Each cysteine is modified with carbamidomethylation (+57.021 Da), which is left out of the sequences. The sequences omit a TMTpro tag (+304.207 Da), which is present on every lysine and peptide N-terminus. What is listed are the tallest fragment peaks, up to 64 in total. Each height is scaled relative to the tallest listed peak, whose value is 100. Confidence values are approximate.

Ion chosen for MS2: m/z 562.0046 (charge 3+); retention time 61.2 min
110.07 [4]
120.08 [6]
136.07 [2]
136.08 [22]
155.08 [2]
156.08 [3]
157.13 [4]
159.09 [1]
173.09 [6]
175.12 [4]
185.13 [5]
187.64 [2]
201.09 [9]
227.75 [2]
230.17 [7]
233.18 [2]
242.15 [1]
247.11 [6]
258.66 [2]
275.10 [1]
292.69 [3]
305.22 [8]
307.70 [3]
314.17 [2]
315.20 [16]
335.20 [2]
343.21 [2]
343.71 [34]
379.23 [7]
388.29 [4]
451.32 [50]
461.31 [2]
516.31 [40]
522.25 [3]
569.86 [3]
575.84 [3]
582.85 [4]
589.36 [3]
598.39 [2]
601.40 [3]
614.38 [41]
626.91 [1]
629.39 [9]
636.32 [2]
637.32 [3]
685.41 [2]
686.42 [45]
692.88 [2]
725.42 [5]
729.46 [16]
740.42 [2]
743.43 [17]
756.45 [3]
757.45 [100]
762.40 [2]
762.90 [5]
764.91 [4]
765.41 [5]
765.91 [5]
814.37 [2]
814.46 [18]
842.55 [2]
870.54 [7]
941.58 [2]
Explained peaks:
451.32: y1
614.38: y2
307.70: y2^2
743.43: y3
814.46: y4
516.31: b2
629.39: b3
686.42: b4
757.45: b5
870.54: b6
941.58: b7
725.42: y3-H2O
575.84: y8-H2O^2
740.42: b5-NH3
601.40: a3
729.46: a5
842.55: a6
157.13: internal AI-CO
173.09: internal AE-CO
185.13: internal AI
201.09: internal AE
242.15: internal LGA
314.17: internal IAE
136.08: imm Y
305.22: whole tag
Leading candidate: PNLGAIAEYK (confidence 0.99)
Modified residues: only the fixed ones
Calculated mass: 1682.9853 Da
Precursor error: +4.0 ppm
Matched intensity: 72%
Bonds covered: 8 of 9
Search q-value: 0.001
Protein: Structural maintenance of chromosomes protein 4 (SMC4, Q9NTJ3)
Taxon: Homo sapiens
Observed mass: 1682.992 Da

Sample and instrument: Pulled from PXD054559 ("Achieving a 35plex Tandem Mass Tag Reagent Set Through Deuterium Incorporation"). This one is from Homo sapiens. Recorded for this sample: material: cells. The protease used was trypsin. Fragmented by HCD.